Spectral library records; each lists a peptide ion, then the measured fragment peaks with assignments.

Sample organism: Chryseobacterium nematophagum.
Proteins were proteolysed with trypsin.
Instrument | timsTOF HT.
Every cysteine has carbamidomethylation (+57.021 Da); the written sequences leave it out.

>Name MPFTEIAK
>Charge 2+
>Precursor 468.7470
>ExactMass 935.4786
# m/z	RA	ion
245.127	2	internal-PF
328.157	1
328.167	4	internal-PFT-H2O
331.233	7	y3
344.182	4	internal-TEI
346.174	7	internal-PFT
360.156	7	internal-FTE-H2O
376.170	4	b3
378.166	6	internal-FTE
403.199	1
415.219	3	internal-TEIA
431.195	2
442.263	2	y4-H2O
447.225	4
457.209	8
460.277	7	y4
463.256	2
473.244	1
475.220	28	internal-PFTE
491.253	3	internal-FTEI
501.237	1
517.261	2
528.249	2
543.319	2	y5-H2O
544.277	2
546.259	4
558.258	2
560.307	6
561.324	37	y5
562.286	2
570.288	2
570.304	2
578.268	1	a5
588.251	1	b5-H2O
588.304	10	internal-PFTEI
606.261	3	b5
631.348	5
641.323	2
643.346	2
659.342	7	internal-PFTEIA
671.350	1
677.350	1
690.383	4	y6-H2O
691.348	2
708.393	66	y6
718.380	3
787.436	9	y7-H2O
805.399	1
805.447	100	y7
888.479	3
936.484	2	p
Confidence: confident